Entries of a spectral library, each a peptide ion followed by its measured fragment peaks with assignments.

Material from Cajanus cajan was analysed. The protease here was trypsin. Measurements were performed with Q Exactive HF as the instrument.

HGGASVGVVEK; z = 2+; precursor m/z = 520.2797
<pre>
(130.0864,29) = y1-NH3
(138.0660,4)
(141.1023,18)
(147.1126,50) = y1
(149.0447,34)
(167.0556,20)
(167.0926,7) = a2
(169.0970,9) = internal SV-H2O
(175.1189,6)
(187.1073,5) = internal SV
(195.0875,54) = b2
(201.1234,6) = internal VE-CO
(222.1240,8)
(225.0424,5)
(225.0984,33)
(229.1198,5) = internal VE
(234.0988,8) = b3-H2O
(239.0959,5)
(240.1343,30)
(252.1088,6) = b3
(258.1447,60) = y2-H2O
(276.1550,34) = y2
(281.0508,21)
(299.0614,92)
(302.5790,16)
(309.1551,5)
(323.1458,21) = b4
(344.9758,25)
(345.9766,35)
(359.0283,6)
(360.0289,16)
(375.2218,26) = y3
(392.1662,7) = b5-H2O
(410.1771,9) = b5
(411.1978,4)
(416.0364,17)
(481.2509,5) = a6
(491.2367,8) = b6-H2O
(507.5852,4)
(509.2465,7) = b6
(510.2671,14)
(528.2757,5)
(531.3145,19) = y5
(538.2711,6) = a7
(548.2576,22) = b7-H2O
(566.2673,96) = b7
(600.3836,7)
(637.3403,32) = a8
(647.3273,25) = b8-H2O
(665.3362,100) = b8
(715.4282,21)
(729.4244,5)
(736.4089,6) = a9
(764.4036,33) = b9
(767.3711,22)
(777.7520,5)
(800.4608,8)
(814.4979,18)
(845.4715,7) = y9
(871.4995,31)
(893.4492,6) = b10
(902.4942,38) = y10
(910.4639,16)
(942.5364,16)
</pre>
Confidence: high

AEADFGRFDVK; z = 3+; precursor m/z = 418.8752
<pre>
(130.0864,48) = y1-NH3
(130.1057,2)
(136.0758,7)
(141.0658,10)
(141.1022,2)
(143.1181,2)
(147.1129,65) = y1
(149.0234,13)
(155.0815,40)
(157.0971,3)
(158.0923,8)
(159.0766,3)
(161.0744,1)
(171.1129,2)
(173.0922,73) = a2
(175.1190,40)
(183.0764,6) = b2-H2O
(183.1497,1)
(184.1085,2)
(185.1650,2)
(187.0713,4)
(189.0598,2)
(189.0693,46)
(197.1031,2)
(201.0872,27) = b2
(201.1234,26)
(209.0921,7)
(217.1337,3)
(226.1191,6)
(228.1705,8) = y2-H2O
(229.1548,2) = y2-NH3
(231.1705,9)
(235.1080,11)
(245.1281,2)
(246.1813,60) = y2
(251.1504,6)
(260.1430,6)
(260.1956,2)
(263.1018,2)
(285.1849,3)
(288.1375,15)
(289.1329,2)
(298.1034,3)
(302.5812,3)
(305.1603,3)
(306.1600,14)
(320.1242,1) = internal DFG
(322.1885,2)
(332.1701,2)
(344.1711,9)
(345.2133,2)
(349.9917,2)
(355.1756,2)
(361.1985,9) = internal FGR
(399.2079,2)
(401.2294,3)
(402.1787,2)
(402.2131,7)
(434.7381,9) = y7++
(436.2320,2)
(437.2318,2)
(452.0771,2)
(459.1973,6)
(476.2250,20) = internal DFGR
(492.2507,3) = y8++
(506.2393,6)
(508.2735,2) = y4
(527.7691,7) = y9++
(547.2628,3)
(551.2647,2)
(551.3094,13)
(583.2842,2) = y10-H2O++
(593.3043,2)
(606.2683,2)
(617.2714,2)
(623.2938,100)
(635.2823,6)
(658.2961,2)
(666.3401,8)
(704.3726,2) = y6-NH3
(711.3613,2)
(720.3093,2)
(721.4012,12) = y6
(722.3654,6)
(737.3728,13)
(738.3194,31)
(738.3873,2)
(740.3737,6)
(777.5519,2)
(782.3502,13)
(809.3581,88)
(837.3912,2)
(848.4091,2)
(851.4461,5) = y7-NH3
(868.4670,21) = y7
(908.4250,5)
(920.3912,20)
(938.4030,21)
(965.4793,2) = y8-H2O
(983.5009,12) = y8
</pre>
Confidence: high

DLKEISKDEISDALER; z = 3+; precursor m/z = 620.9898
<pre>
(136.0757,6)
(141.1022,4)
(156.1020,1)
(158.0926,2) = y1-NH3
(169.1337,2)
(171.0587,1)
(175.1190,20) = y1
(183.1129,5)
(185.1284,2) = internal AL
(195.1126,5)
(197.1284,5)
(198.1236,1) = internal SK-H2O
(201.1233,38) = a2
(213.1232,2)
(215.1389,13) = internal EI-CO
(216.1340,12) = internal SK
(217.0814,2) = internal DE-CO
(222.6271,3)
(222.6404,14)
(226.1188,2)
(229.1180,4) = b2
(240.1341,6)
(241.1186,2)
(242.1860,2) = internal LK
(243.1336,6) = internal EI
(245.0767,6) = internal DE
(252.1707,1)
(269.1242,4)
(274.1034,5) = internal SDA
(287.1347,4) = y2-NH3
(294.1811,4)
(304.1612,5) = y2
(312.1545,2)
(313.1509,2) = internal SKD-H2O
(331.1600,2) = internal SKD
(333.6765,2)
(339.2025,6) = b3-H2O
(351.1965,2)
(353.2192,1) = internal LKE-H2O
(357.2131,2) = b3
(367.1982,1)
(371.2279,7) = internal LKE
(398.7316,2) = b7-H2O++
(417.2460,7) = y3
(440.2514,1)
(442.1928,2)
(458.2598,11) = a4
(465.2489,6) = b8++
(468.2445,9) = b4-H2O
(471.2562,1) = y4-NH3
(472.2577,4)
(486.2552,18) = b4
(488.2824,52) = y4
(499.7870,25)
(515.7746,1)
(516.2286,4)
(529.7733,3) = b9++
(537.2654,2)
(544.9518,4) = y14+++
(545.2929,2)
(555.2772,6)
(572.3174,2)
(573.2874,12)
(586.3559,3)
(588.2995,7) = y10++
(599.3405,6) = b5
(603.3093,25) = y5
(622.8104,1) = y11-H2O++
(631.8137,10) = y11++
(632.3747,2)
(658.3748,2) = a6
(672.3302,2) = y6-H2O
(679.3508,2) = y12-H2O++
(683.3740,2)
(686.3688,5) = b6
(688.3564,8) = y12++
(690.3413,100) = y6
(702.3300,4)
(705.3923,22)
(733.4001,2)
(743.8748,7) = y13-H2O++
(752.8779,13) = y13++
(787.4199,3)
(803.4252,31) = y7
(812.4108,2)
(816.9249,9) = y14++
(830.4243,4)
(901.5143,7)
(911.4860,2) = b8-H2O
(914.4539,7) = y8-H2O
(932.4680,22) = y8
(943.5057,3)
(998.5675,9)
(1047.4941,39) = y9
(1058.5344,4) = b9
(1145.5725,1)
(1175.5848,6) = y10
(1244.6123,2) = y11-H2O
(1262.6251,14) = y11
(1375.7150,1) = y12
</pre>
Confidence: high

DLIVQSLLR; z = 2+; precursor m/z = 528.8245
<pre>
(136.0757,4)
(138.0913,2)
(141.1024,3)
(156.1017,3)
(158.0923,2) = y1-NH3
(175.1189,16) = y1
(183.1131,4)
(184.0970,2)
(185.1651,9) = internal IV-CO
(199.1806,2)
(201.1233,76) = a2
(213.1598,3) = internal IV
(228.1343,5) = internal VQ
(229.1183,43) = b2
(271.1761,6) = y2-NH3
(288.2029,5) = y2
(296.1966,2)
(297.1556,2) = internal VQS-H2O
(299.6873,3) = y5-H2O++
(311.1710,2) = internal QSL-H2O
(314.2072,2) = a3
(315.1663,3) = internal VQS
(329.1816,2) = internal QSL
(342.2022,11) = b3
(384.2599,2) = y3-NH3
(401.2872,2) = y3
(410.2399,3)
(428.2506,2) = internal IVQS
(471.2925,2) = y4-NH3
(488.3189,24) = y4
(581.3400,2)
(598.3671,9) = y5-H2O
(599.3508,9) = y5-NH3
(616.3776,59) = y5
(680.4084,2)
(697.4348,3) = y6-H2O
(698.4203,2) = y6-NH3
(715.4460,100) = y6
(811.5095,1) = y7-NH3
(828.5298,45) = y7
(951.5958,2)
</pre>
Confidence: high

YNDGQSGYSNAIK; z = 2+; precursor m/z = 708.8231
<pre>
(136.0757,100) = immonium Y
(147.1129,26) = y1
(175.1192,8)
(201.1238,11)
(233.0921,30)
(273.1181,7) = internal GQS
(278.1136,9) = b2
(532.3084,23) = y5
(580.2378,7)
(695.3754,8) = y6
(752.3939,26) = y7
(777.4010,7)
(839.4229,33) = y8
(1024.5028,29) = y10
(1139.5334,24) = y11
</pre>
Confidence: high